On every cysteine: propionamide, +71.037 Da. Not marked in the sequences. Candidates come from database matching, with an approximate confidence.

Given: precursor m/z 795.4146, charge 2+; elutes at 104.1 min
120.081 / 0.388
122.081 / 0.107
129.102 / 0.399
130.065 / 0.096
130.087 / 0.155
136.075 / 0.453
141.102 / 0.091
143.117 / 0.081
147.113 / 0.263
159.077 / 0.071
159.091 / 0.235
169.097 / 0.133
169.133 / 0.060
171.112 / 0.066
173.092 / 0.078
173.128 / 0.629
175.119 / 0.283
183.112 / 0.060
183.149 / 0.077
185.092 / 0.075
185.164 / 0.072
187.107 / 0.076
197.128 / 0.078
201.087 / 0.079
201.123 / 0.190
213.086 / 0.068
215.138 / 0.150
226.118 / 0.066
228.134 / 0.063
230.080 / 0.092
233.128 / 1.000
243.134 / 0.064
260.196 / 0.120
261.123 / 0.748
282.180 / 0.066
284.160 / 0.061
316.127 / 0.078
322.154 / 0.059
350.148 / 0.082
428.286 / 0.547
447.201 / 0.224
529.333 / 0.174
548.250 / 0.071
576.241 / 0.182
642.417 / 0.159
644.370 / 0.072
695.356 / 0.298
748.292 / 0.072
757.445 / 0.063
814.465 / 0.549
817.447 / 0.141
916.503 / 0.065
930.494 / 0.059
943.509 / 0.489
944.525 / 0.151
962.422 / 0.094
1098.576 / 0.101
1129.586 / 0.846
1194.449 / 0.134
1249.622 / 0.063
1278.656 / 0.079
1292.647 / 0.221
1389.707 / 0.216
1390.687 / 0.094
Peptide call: TVPYWEGDITPALK (prob. 99%)
Precursor mass error: +0.6 ppm
Bonds covered: 11 of 13
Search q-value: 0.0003
Source protein: phosphoglycerate mutase (2,3-diphosphoglycerate-dependent) (PANT1444_LOCUS13652, A0A7S0EV78)
Residues: 199-212
Neutral mass: 1588.815 Da
Residues whose order the peaks leave open: T1-V2, P11-A12
Fragment ions:
120.081 / 0.388 unknown
122.081 / 0.107 unknown
129.102 / 0.399 y1-H2O
130.065 / 0.096 unknown
130.087 / 0.155 y1-NH3
136.075 / 0.453 immonium Y
141.102 / 0.091 internal PA-CO
143.117 / 0.081 unknown
147.113 / 0.263 y1
159.077 / 0.071 unknown
159.091 / 0.235 immonium W
169.097 / 0.133 internal PA
169.133 / 0.060 internal VP-CO
171.112 / 0.066 unknown
173.092 / 0.078 unknown
173.128 / 0.629 a2
175.119 / 0.283 unknown
183.112 / 0.060 b2-H2O
183.149 / 0.077 unknown
185.092 / 0.075 unknown
185.164 / 0.072 unknown
187.107 / 0.076 unknown
197.128 / 0.078 internal VP
201.087 / 0.079 unknown
201.123 / 0.190 b2
213.086 / 0.068 unknown
215.138 / 0.150 internal IT
226.118 / 0.066 unknown
228.134 / 0.063 unknown
230.080 / 0.092 unknown
233.128 / 1.000 internal PY-CO
243.134 / 0.064 unknown
260.196 / 0.120 y2
261.123 / 0.748 internal PY
282.180 / 0.066 internal PAL
284.160 / 0.061 unknown
316.127 / 0.078 internal WE
322.154 / 0.059 internal YW-CO
350.148 / 0.082 internal YW
428.286 / 0.547 y4
447.201 / 0.224 internal PYW
529.333 / 0.174 y5
548.250 / 0.071 unknown
576.241 / 0.182 internal PYWE
642.417 / 0.159 y6
644.370 / 0.072 unknown
695.356 / 0.298 y12^2+
748.292 / 0.072 internal PYWEGD
757.445 / 0.063 y7
814.465 / 0.549 y8
817.447 / 0.141 unknown
916.503 / 0.065 unknown
930.494 / 0.059 unknown
943.509 / 0.489 y9
944.525 / 0.151 unknown
962.422 / 0.094 unknown
1098.576 / 0.101 unknown
1129.586 / 0.846 y10
1194.449 / 0.134 unknown
1249.622 / 0.063 unknown
1278.656 / 0.079 unknown
1292.647 / 0.221 y11
1389.707 / 0.216 y12
1390.687 / 0.094 unknown

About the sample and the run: Proteolysis: trypsin. Precursor fragmentation: HCD.